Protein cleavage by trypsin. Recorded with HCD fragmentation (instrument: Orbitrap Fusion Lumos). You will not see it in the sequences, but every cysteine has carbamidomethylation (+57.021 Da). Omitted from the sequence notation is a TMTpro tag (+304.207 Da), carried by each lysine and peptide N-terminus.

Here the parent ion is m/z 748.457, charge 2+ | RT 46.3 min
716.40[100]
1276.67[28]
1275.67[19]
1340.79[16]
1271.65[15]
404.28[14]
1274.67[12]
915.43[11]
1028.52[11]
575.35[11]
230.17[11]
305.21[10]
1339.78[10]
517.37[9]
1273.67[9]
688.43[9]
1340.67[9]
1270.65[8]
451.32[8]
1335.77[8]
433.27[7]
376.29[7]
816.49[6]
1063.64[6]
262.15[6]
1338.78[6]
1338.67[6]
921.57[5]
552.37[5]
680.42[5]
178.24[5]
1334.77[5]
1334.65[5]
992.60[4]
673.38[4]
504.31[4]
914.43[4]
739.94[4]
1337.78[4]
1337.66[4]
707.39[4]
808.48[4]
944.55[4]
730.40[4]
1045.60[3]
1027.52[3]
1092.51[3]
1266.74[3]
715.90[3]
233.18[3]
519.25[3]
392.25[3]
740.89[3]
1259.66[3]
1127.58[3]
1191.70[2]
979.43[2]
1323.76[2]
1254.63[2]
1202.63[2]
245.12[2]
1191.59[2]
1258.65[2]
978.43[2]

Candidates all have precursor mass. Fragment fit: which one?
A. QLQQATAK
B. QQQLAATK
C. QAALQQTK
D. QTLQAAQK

C, i.e. QAALQQTK.

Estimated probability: 99%
Peak annotations: 305.21: whole tag, 433.27: b1, 451.32: y1, 504.31: b2, 552.37: y2, 575.35: b3, 680.42: y3, 688.43: b4, 739.94: p-NH3^2+, 808.48: y4, 816.49: b5, 921.57: y5, 944.55: b6, 992.60: y6, 1045.60: b7, 1063.64: y7